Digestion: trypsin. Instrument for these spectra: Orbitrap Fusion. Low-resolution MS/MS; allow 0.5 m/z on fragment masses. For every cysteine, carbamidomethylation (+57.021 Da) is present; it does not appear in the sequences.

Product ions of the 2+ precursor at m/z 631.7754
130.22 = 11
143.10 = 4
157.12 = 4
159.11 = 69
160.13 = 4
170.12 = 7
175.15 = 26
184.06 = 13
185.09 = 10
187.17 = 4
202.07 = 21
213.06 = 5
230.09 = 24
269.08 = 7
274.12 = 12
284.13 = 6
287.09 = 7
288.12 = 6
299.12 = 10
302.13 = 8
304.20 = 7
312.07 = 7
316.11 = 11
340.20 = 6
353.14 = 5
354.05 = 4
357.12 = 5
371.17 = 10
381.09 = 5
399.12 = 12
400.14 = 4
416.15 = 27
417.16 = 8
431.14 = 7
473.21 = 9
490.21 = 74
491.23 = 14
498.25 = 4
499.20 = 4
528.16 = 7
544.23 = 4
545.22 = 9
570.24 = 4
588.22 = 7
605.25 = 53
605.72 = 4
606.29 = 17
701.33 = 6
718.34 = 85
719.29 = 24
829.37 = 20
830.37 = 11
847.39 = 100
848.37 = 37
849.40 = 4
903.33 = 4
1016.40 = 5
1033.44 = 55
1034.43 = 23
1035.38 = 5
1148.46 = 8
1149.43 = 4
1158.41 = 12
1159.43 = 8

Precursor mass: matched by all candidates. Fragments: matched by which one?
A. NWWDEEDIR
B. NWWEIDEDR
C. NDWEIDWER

Pick C, NDWEIDWER.

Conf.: 99%
Labelled peaks: y1 at 175.15, y2 at 304.20, y3 at 490.21, y4 at 605.25, y5 at 718.34, y6 at 847.39, y7 at 1033.44, y8 at 1148.46, b2 at 230.09, b3 at 416.15, b4 at 545.22, y1-H2O at 157.12, y2-NH3 at 287.09, y3-NH3 at 473.21, y4-NH3 at 588.22, y5-NH3 at 701.33, y6-H2O at 829.37, y7-NH3 at 1016.40, b2-NH3 at 213.06, b3-NH3 at 399.12, b4-NH3 at 528.16, a2 at 202.07, Imm-W at 159.11, b3-NH3+i at 400.14, b3+i at 417.16, y3+i at 491.23, y5+i at 719.29, y6+i at 848.37, y7+i at 1034.43, y8+i at 1149.43